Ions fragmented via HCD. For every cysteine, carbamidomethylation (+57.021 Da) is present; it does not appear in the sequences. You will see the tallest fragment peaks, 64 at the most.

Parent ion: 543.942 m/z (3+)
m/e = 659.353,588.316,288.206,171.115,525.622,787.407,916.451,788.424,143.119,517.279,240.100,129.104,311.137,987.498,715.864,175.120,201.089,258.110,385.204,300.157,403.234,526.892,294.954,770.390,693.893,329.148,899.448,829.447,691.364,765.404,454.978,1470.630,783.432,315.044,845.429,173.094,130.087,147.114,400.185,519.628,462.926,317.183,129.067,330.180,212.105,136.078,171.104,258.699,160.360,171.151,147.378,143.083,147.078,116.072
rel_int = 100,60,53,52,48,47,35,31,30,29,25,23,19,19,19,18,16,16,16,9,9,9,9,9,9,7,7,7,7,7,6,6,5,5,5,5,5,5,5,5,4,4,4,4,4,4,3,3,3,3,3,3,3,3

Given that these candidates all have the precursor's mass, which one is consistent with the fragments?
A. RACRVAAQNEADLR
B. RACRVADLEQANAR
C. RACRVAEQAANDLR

Final answer: C, RACRVAEQAANDLR. Match counts for b and y ions: 5 for A, 3 for B and 10 for C.

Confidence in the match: 0.90
Peak annotations: 143.083 internal AA | 143.119 internal VA-CO | 171.115 internal VA | 173.094 internal AE-CO | 175.120 y1 | 201.089 internal AE | 240.100 internal EQ-H2O | 258.110 internal EQ | 288.206 y2 | 300.157 internal VAE | 311.137 internal AEQ-H2O | 329.148 internal AEQ | 330.180 y6++ | 385.204 y7-H2O++ | 400.185 internal AEQA | 403.234 y3 | 517.279 y4 | 588.316 y5 | 659.353 y6 | 770.390 y7-NH3 | 787.407 y7 | 916.451 y8 | 987.498 y9